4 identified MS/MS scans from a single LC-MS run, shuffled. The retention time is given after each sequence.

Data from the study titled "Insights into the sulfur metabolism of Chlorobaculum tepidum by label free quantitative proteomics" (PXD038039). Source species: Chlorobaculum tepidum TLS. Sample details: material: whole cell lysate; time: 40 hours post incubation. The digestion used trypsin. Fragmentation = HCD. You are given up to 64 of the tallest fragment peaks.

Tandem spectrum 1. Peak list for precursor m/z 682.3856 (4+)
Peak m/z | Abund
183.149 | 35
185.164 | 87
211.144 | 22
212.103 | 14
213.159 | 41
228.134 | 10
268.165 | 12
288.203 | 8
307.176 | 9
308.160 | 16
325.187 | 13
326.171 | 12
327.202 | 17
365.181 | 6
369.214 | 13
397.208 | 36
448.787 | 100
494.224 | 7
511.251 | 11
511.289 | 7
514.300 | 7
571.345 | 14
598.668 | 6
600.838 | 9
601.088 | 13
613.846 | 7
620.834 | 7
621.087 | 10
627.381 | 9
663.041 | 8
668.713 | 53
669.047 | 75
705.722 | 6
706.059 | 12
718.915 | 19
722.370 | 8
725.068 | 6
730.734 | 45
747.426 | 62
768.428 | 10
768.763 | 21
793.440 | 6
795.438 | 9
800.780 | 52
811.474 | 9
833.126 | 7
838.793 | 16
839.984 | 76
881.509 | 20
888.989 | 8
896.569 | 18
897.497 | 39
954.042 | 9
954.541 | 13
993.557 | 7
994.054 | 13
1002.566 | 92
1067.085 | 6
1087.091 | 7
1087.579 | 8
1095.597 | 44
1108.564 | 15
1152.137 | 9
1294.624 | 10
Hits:
1) VINPLGEPIDGKGPINTDIRLPLER [99%]
Peak identities: internal PL-CO 183.149, a2 185.164, internal PL 211.144, internal NP 212.103, b2 213.159, internal IN 228.134, internal PLG 268.165, internal INP 325.187, internal PID 326.171, b3 327.202, internal PLGE 397.208, y7^2 448.787, internal PIDGK 511.289, y4 514.300, y16^3 598.668, y22^4 600.838, y22^4+i 601.088, y10^2 613.846, y5 627.381, y18^3 668.713, y18^3+i 669.047, y12^2 718.915, y20^3 730.734, y13^2 747.426, y21^3 768.428, y21^3+i 768.763, y22^3 800.780, y14^2 811.474, y23^3 838.793, y15^2 839.984, y16-NH3^2 888.989, y7 896.569, y16^2 897.497, y17^2 954.042, y17^2+i 954.541, y18-H2O^2 993.557, y18-NH3^2 994.054, y18^2 1002.566, y19^2 1067.085, y20-NH3^2 1087.091, b11-H2O 1087.579, y20^2 1095.597, y21^2 1152.137
Retention time: 157.0 min

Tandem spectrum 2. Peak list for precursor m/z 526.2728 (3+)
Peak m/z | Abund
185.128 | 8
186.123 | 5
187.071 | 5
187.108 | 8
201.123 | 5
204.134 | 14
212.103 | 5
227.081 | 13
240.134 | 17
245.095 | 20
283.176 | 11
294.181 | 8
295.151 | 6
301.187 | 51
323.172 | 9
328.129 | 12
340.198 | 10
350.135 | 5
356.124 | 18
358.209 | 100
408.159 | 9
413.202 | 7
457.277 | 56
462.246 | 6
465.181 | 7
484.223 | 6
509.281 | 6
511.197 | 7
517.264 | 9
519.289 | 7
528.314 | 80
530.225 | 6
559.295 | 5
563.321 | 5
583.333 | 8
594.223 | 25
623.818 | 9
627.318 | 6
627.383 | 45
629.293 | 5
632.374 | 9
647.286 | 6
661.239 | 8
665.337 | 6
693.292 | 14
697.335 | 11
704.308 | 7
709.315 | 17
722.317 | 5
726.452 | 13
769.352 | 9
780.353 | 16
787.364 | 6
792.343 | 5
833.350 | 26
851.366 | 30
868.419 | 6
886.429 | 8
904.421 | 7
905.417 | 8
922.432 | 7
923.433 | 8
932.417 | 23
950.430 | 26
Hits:
1) EKPM(+15.99)YGEVVAVGPGK [99%]
Peak identities: y2-H2O 186.123, internal GE 187.071, y2-NH3 187.108, y2 204.134, internal GPG 212.103, b2-H2O 240.134, internal PM(+15.99) 245.095, y3-H2O 283.176, y3 301.187, y4-H2O 340.198, internal YGE 350.135, y4 358.209, internal PM(+15.99)Y 408.159, y5 457.277, internal PM(+15.99)YG 465.181, b4-H2O 484.223, y6 528.314, internal PM(+15.99)YGE 594.223, y7 627.383, b5-H2O 647.286, internal PM(+15.99)YGEV 693.292, b6-H2O 704.308, b6 722.317, y8 726.452, b7-CH4SO 787.364, b7-H2O 833.350, b7 851.366, b8-CH4SO 886.429, a8 922.432, a8+i 923.433, b8-H2O 932.417, b8 950.430
Retention time: 82.0 min

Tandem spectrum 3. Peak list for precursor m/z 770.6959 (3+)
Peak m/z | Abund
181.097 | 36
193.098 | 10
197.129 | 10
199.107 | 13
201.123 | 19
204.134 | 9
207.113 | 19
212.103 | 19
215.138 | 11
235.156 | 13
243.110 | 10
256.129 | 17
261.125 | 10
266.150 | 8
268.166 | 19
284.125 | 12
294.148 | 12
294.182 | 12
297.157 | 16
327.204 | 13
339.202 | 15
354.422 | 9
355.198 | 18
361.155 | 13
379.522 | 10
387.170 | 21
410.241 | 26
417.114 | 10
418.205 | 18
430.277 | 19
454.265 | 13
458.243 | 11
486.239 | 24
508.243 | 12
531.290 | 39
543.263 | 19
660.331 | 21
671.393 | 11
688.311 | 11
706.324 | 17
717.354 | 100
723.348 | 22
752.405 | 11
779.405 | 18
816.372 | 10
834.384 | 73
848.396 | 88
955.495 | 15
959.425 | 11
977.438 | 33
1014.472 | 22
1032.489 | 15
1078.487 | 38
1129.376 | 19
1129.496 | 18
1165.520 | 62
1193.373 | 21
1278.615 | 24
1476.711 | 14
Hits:
1) MPSAVGYQPTLSTEMGELQDR [99%]
Peak identities: internal PT-H2O 181.097, internal TL-H2O 197.129, internal PT 199.107, internal LS 201.123, internal TL 215.138, internal PSA 256.129, y4^2 266.150, internal PSAV 355.198, b4 387.170, y3 418.205, a5 458.243, b5 486.239, y4 531.290, b6 543.263, y5 660.331, b7-H2O 688.311, b7 706.324, y6 717.354, b8-H2O 816.372, b8 834.384, y7 848.396, y8-H2O 959.425, y8 977.438, b10-H2O 1014.472, b10 1032.489, y9 1078.487, y10 1165.520, y13 1476.711
Retention time: 126.7 min

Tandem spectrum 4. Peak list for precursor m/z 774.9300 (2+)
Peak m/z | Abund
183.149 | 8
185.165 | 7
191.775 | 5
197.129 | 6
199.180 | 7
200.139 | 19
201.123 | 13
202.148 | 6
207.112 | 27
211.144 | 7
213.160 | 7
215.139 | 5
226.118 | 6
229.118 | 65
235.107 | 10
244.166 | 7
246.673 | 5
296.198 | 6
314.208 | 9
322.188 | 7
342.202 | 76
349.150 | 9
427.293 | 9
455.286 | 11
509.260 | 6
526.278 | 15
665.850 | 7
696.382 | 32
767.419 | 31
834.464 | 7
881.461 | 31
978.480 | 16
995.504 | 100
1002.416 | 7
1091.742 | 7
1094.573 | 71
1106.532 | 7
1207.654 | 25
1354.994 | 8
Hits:
1) IDLLVNNAGIGFFR [99%]
Peak identities: internal LV-CO 185.165, a2 201.123, internal LV 213.160, b2 229.118, a3 314.208, y2 322.188, b3 342.202, a4 427.293, b4 455.286, y4 526.278, y6 696.382, y7 767.419, y8 881.461, y9-NH3 978.480, y9 995.504, y10 1094.573, y11 1207.654
Retention time: 170.0 min